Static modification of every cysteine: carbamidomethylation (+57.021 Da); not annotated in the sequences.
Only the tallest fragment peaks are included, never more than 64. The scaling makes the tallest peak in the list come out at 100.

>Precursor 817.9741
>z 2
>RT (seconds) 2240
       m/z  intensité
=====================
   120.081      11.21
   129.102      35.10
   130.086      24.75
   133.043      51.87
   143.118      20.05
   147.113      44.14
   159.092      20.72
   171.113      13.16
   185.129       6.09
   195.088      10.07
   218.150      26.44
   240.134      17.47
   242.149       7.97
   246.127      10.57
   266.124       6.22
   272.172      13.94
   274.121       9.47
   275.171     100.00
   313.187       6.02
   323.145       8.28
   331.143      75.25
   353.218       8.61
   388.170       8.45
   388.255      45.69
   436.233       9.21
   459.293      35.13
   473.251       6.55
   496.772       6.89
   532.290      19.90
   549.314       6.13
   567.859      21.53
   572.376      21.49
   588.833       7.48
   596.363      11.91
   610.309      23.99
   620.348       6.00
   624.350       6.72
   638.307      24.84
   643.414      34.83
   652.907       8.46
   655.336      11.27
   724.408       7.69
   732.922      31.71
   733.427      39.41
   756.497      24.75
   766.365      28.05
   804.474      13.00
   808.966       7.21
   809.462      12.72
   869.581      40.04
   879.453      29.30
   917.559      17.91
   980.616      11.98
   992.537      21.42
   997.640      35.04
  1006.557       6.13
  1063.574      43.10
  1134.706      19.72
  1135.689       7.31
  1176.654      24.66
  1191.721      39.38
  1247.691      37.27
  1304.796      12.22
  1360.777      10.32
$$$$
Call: GICLGHQLLALAIGAK
Confidence in the match: 0.99
Alternative assignments: none in contention
Modified residues: only the fixed ones | Elemental formula: C73H127N21O19S | Theoretical neutral mass: 1633.9338 Da | Precursor mass error: -0.1 ppm | Matched intensity: 89% | Protein match: Multifunctional protein CAD (CAD, P27708) | Position in protein: 250-265 | Residues the ladder does not order: G1-I2
Fragment annotation:
- y1+, 147.113
- y2+, 218.150
- y3+, 275.171
- y4+, 388.255
- y5+, 459.293
- y6+, 572.376
- y7+, 643.414
- y8+, 756.497
- y9+, 869.581
- y10+, 997.640
- y11+, 1134.706
- y11++, 567.859
- y12+, 1191.721
- y12++, 596.363
- y13+, 1304.796
- y13++, 652.907
- y14++, 732.922
- b2+, 171.113
- b3+, 331.143
- b6+, 638.307
- b7+, 766.365
- b8+, 879.453
- b9+, 992.537
- b9++, 496.772
- b10+, 1063.574
- b10++, 532.290
- b11+, 1176.654
- b11++, 588.833
- b12+, 1247.691
- b12++, 624.350
- b13+, 1360.777
- y1-H2O+, 129.102
- y1-NH3+, 130.086
- y10-NH3+, 980.616
- y14-NH3++, 724.408
- a2+, 143.118
- a6+, 610.309
- precursor-H2O++, 808.966
- precursor-NH3++, 809.462
- int. LA, 185.129
- int. GH, 195.088
- int. QL, 242.149
- int. IC-CO, 246.127
- int. HQ, 266.124
- int. IC, 274.121
- int. AIGA, 313.187
- int. GHQ, 323.145
- int. LGHQ, 436.233
- imm. C(cam), 133.043
- y14++ isotope, 733.427

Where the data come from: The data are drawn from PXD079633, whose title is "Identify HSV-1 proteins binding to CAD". Biological source: Homo sapiens. Sample details: strain: HEK293T; material: cell lysate; genotype: overexpression of Flag-tagged CAD; treatment: HSV-1 infection. The peptides come from proteins digested with trypsin. Precursors were fragmented using HCD; instrument: Q Exactive.